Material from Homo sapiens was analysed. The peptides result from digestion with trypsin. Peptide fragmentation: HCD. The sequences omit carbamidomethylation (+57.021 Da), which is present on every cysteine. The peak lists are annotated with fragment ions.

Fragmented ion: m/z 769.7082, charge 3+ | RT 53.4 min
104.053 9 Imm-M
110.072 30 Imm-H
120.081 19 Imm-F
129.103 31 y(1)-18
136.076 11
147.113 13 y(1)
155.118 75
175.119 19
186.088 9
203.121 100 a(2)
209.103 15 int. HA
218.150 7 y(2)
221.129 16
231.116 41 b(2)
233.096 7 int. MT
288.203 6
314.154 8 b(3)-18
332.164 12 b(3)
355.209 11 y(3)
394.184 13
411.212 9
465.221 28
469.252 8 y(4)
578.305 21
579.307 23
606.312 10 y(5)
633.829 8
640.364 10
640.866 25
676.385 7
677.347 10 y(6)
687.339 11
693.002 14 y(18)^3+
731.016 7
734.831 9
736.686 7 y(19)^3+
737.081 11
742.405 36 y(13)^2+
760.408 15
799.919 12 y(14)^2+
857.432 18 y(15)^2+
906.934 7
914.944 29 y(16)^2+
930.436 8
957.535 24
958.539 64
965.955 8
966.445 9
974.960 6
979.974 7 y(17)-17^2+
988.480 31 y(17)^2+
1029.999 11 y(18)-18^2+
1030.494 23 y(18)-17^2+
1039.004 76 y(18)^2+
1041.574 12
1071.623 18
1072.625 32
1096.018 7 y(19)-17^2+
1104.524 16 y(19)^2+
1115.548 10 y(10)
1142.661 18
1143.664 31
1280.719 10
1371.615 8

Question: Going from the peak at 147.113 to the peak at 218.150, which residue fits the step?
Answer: The distance between the peaks is 71.037, which fits the residue mass of alanine (A), 71.037.

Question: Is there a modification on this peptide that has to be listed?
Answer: None.

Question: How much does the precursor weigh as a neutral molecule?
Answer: 2306.103 Da, the result of (m/z minus 1.00728) times 3.

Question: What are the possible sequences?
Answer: VMTFDDDIRVPFGHAHNHAK
Confidence in the match: near certain